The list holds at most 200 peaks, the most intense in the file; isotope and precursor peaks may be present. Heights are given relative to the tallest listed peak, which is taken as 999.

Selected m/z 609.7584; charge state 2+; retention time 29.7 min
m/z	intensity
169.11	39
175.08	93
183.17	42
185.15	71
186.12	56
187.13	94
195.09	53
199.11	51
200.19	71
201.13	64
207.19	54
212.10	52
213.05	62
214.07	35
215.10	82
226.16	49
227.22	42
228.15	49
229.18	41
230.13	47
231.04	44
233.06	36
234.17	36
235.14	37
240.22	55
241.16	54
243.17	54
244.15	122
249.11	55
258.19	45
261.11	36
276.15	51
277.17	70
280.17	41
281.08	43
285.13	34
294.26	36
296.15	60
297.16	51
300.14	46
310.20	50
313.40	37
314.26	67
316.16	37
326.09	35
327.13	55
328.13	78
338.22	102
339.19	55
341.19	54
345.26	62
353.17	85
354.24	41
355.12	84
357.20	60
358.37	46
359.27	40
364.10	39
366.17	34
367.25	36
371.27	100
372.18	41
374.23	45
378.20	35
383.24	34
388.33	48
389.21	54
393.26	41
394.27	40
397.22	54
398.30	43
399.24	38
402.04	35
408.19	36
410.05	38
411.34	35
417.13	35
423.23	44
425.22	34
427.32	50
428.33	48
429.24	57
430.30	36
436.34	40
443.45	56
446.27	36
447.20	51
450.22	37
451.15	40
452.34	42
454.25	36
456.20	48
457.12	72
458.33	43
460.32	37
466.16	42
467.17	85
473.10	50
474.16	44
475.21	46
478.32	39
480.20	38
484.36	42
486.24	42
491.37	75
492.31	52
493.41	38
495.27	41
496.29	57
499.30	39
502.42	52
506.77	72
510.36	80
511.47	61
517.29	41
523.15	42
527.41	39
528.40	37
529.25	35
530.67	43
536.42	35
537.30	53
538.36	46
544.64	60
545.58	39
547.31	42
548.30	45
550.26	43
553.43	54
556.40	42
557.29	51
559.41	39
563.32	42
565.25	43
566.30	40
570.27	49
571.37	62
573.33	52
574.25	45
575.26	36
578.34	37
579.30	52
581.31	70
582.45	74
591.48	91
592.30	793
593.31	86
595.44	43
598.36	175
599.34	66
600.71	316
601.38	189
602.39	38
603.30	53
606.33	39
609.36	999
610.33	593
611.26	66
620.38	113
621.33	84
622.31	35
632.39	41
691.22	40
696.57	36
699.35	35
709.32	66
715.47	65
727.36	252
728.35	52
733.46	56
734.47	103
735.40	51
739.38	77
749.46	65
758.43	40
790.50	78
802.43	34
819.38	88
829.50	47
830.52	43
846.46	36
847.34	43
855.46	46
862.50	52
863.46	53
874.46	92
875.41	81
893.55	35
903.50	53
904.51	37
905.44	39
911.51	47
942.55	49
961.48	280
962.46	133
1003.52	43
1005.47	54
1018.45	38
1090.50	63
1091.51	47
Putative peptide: QESFEMEYR
ID confidence: 99%
Other contenders: -
Mods: none | Molecular formula: C52H75N13O19S | Calculated mass: 1217.5023 Da | Error: -0.0 ppm | Bond coverage: 8 of 8 | Measured neutral mass: 1217.502 Da | Residues the ladder does not order: none
Ion assignments: 175.08 y_1, 230.13 a_2, 258.19 b_2, 328.13 b_3-NH3, 338.22 y_2, 345.26 b_3, 467.17 y_3, 475.21 b_4-NH3, 581.31 y_4-NH3, 598.36 y_4, 599.34 y_4 isotope, 600.71 prec-H2O++, 603.30 b_5-H2O, 709.32 y_5-H2O, 727.36 y_5, 728.35 y_5 isotope, 874.46 y_6, 961.48 y_7, 962.46 y_7 isotope, 1090.50 y_8, 1091.51 y_8 isotope

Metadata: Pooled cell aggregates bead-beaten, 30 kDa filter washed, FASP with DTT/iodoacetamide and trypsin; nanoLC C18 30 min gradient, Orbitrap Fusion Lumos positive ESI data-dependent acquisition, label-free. The sample was digested using trypsin. Mass spectrometer Orbitrap Fusion Lumos, fragmentation HCD. MS2 resolution: low (0.5 m/z tolerance).